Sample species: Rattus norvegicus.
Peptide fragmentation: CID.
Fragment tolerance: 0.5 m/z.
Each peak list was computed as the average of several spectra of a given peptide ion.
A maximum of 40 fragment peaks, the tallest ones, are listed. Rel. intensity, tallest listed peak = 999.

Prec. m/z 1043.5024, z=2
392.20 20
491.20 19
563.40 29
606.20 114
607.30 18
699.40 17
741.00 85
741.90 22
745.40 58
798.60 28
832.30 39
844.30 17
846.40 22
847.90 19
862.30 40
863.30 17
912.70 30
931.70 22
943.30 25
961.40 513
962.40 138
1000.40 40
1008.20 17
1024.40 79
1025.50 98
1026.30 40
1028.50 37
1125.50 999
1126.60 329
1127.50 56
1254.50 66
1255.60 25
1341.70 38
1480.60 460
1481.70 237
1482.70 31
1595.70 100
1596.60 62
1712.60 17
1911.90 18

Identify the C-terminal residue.
Arginine, i.e. R.

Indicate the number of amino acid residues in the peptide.
The peptide is 18 residues long.

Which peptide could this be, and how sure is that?
YVEVDPEEPPSVEELQAR
Confidence: 99%
Close rivals: none in contention

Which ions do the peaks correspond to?
b3 392.20; b4 491.20; y10 2+ 563.40; b5 606.20; b5 iso1 607.30; y13 2+ 741.00; y6 745.40; y14 2+ 798.60; b7 832.30; y7 844.30; y16 2+ 912.70; b8-H2O 943.30; b8 961.40; b8 iso1 962.40; y9 1028.50; y10 1125.50; y10 iso1 1126.60; y11 1254.50; y11 iso1 1255.60; b12 1341.70; y13 1480.60; y13 iso1 1481.70; y14 1595.70; y14 iso1 1596.60; b17 1911.90

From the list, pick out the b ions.
b3, b4, b5, b7, b8, b12 and b17.

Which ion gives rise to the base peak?
mz=1125.50; ion=y10; description=the last 10 residues (PPSVEELQAR), charge 1+

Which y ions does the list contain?
y6, y7, y9, y10, y11, y13, y14 and y16.